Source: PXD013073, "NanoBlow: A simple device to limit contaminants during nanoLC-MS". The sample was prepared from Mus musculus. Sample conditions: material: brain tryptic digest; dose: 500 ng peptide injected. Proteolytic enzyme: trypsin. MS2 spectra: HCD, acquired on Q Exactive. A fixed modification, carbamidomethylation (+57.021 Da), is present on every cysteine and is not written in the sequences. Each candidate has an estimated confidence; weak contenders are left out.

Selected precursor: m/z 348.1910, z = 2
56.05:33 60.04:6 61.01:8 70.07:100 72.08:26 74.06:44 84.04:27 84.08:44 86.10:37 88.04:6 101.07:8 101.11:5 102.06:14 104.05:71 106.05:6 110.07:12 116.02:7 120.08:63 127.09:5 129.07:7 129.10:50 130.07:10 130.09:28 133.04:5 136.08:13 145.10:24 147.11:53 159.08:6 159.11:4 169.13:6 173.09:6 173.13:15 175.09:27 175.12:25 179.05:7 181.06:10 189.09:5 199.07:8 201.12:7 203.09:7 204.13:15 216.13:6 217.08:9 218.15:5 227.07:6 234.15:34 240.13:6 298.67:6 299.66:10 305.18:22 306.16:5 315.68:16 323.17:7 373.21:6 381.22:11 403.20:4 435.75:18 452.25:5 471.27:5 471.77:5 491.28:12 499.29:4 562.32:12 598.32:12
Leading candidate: no confident match